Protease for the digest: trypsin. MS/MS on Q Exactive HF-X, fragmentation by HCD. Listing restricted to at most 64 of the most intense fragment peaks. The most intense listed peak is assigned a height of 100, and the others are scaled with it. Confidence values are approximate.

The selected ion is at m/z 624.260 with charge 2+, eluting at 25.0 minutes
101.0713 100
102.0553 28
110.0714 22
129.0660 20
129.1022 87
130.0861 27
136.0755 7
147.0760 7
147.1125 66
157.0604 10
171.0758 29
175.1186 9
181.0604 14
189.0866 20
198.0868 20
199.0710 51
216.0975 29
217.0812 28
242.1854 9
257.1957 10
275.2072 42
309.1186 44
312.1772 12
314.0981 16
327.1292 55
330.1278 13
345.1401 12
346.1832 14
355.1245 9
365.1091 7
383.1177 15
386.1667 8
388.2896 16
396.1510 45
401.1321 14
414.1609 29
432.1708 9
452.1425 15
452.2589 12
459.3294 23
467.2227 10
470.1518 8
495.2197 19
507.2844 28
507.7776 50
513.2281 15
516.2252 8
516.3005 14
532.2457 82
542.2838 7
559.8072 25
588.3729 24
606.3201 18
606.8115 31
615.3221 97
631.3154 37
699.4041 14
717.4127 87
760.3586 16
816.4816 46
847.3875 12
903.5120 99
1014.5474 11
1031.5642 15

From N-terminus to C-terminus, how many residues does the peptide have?
Its length is 12 residues.

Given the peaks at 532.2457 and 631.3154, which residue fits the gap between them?
The observed gap, 99.0697, agrees with the residue mass of valine (V), 99.0684.

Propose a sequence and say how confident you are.
[Gln->pyro-Glu]-QDSSSEVGENGR (good)

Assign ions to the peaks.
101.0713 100 Q immonium
102.0553 28 E immonium
110.0714 22 unknown
129.0660 20 unknown
129.1022 87 unknown
130.0861 27 unknown
136.0755 7 unknown
147.0760 7 unknown
147.1125 66 unknown
157.0604 10 unknown
171.0758 29 unknown
175.1186 9 y1
181.0604 14 unknown
189.0866 20 unknown
198.0868 20 unknown
199.0710 51 a2
216.0975 29 unknown
217.0812 28 unknown
242.1854 9 unknown
257.1957 10 unknown
275.2072 42 unknown
309.1186 44 unknown
312.1772 12 unknown
314.0981 16 b3
327.1292 55 unknown
330.1278 13 unknown
345.1401 12 unknown
346.1832 14 y3
355.1245 9 unknown
365.1091 7 unknown
383.1177 15 b4-18
386.1667 8 unknown
388.2896 16 unknown
396.1510 45 unknown
401.1321 14 b4
414.1609 29 unknown
432.1708 9 unknown
452.1425 15 unknown
452.2589 12 unknown
459.3294 23 unknown
467.2227 10 unknown
470.1518 8 b5-18
495.2197 19 unknown
507.2844 28 unknown
507.7776 50 unknown
513.2281 15 unknown
516.2252 8 unknown
516.3005 14 unknown
532.2457 82 y5
542.2838 7 unknown
559.8072 25 unknown
588.3729 24 unknown
606.3201 18 unknown
606.8115 31 unknown
615.3221 97 unknown
631.3154 37 y6
699.4041 14 unknown
717.4127 87 unknown
760.3586 16 y7
816.4816 46 unknown
847.3875 12 y8
903.5120 99 unknown
1014.5474 11 unknown
1031.5642 15 unknown
Probably co-isolated: ESQSVEEALKK [z=2] - y1 at 147.1125, b2 at 217.0812, y2 at 275.2072, b3 at 345.1401, y3 at 388.2896, b4 at 432.1708, y4 at 459.3294, y5 at 588.3729, y6 at 717.4127, y7 at 816.4816, y8 at 903.5120